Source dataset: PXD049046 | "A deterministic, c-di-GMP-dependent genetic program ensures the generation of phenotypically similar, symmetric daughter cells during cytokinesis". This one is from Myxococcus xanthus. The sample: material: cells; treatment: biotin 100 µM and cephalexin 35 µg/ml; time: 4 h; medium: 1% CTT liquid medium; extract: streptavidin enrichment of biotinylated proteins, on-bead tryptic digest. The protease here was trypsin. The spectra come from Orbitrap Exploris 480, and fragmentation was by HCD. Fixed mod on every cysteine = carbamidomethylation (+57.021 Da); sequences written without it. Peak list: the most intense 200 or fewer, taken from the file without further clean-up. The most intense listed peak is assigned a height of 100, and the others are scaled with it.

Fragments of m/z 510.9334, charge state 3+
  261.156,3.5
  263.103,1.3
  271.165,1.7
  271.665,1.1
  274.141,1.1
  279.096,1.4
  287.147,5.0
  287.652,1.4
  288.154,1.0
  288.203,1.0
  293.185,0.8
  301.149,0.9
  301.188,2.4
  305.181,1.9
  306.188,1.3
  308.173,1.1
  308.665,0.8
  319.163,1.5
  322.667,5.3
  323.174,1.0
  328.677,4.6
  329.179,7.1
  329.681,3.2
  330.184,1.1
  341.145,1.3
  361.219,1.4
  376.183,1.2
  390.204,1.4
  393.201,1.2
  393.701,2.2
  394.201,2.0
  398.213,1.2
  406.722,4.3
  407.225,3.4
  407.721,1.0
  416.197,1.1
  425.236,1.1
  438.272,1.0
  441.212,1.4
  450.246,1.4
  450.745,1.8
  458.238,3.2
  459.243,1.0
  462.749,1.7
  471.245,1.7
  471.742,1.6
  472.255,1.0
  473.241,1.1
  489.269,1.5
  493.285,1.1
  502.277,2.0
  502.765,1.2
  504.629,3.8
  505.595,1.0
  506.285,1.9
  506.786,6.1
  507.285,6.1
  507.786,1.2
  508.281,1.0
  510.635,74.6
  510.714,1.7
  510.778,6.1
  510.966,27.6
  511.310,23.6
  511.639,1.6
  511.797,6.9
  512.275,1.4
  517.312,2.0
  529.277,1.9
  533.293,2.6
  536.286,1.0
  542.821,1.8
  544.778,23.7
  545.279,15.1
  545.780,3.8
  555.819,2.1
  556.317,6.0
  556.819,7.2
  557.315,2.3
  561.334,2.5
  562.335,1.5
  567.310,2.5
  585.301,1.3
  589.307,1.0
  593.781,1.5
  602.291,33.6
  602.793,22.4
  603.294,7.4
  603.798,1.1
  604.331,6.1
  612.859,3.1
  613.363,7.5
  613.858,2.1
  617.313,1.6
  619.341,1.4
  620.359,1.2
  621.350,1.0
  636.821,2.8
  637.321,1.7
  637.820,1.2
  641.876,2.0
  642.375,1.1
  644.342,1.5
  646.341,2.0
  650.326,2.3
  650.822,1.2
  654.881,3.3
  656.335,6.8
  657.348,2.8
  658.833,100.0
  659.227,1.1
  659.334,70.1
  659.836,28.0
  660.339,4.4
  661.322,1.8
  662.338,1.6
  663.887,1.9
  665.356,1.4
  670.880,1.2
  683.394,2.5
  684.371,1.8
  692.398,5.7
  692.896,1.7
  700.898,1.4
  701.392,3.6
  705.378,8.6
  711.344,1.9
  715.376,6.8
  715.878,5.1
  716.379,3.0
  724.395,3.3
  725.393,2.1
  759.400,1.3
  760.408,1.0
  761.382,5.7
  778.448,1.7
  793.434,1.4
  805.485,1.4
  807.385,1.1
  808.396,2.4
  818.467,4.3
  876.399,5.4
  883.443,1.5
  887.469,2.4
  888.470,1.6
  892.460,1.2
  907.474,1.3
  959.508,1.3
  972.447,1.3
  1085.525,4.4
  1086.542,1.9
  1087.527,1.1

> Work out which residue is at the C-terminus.
R, arginine.

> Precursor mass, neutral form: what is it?
From (m/z − 1.00728) × 3 we get 1529.778 Da.

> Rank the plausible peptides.
TLLDFERPTPEGR
Posterior probability: 0.99
Alternatives: none

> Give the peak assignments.
| m/z | ion |
|---|---|
| 263.103 | int. DF |
| 398.213 | y(7)-NH3++ |
| 406.722 | y(7)++ |
| 407.225 | y(7)++ iso1 |
| 425.236 | b(4)-H2O |
| 441.212 | y(4)-NH3 |
| 458.238 | y(4) |
| 459.243 | y(4) iso1 |
| 471.245 | y(8)++ |
| 471.742 | y(8)++ iso1 |
| 489.269 | int. LLDF |
| 544.778 | y(9)++ |
| 545.279 | y(9)++ iso1 |
| 545.780 | y(9)++ iso2 |
| 593.781 | y(10)-NH3++ |
| 602.291 | y(10)++ |
| 602.793 | y(10)++ iso1 |
| 603.294 | y(10)++ iso2 |
| 603.798 | y(10)++ iso3 |
| 650.326 | b(11)++ |
| 656.335 | y(6) |
| 658.833 | y(11)++ |
| 659.334 | y(11)++ iso1 |
| 659.836 | y(11)++ iso2 |
| 660.339 | y(11)++ iso3 |
| 715.376 | y(12)++ |
| 715.878 | y(12)++ iso1 |
| 716.379 | y(12)++ iso2 |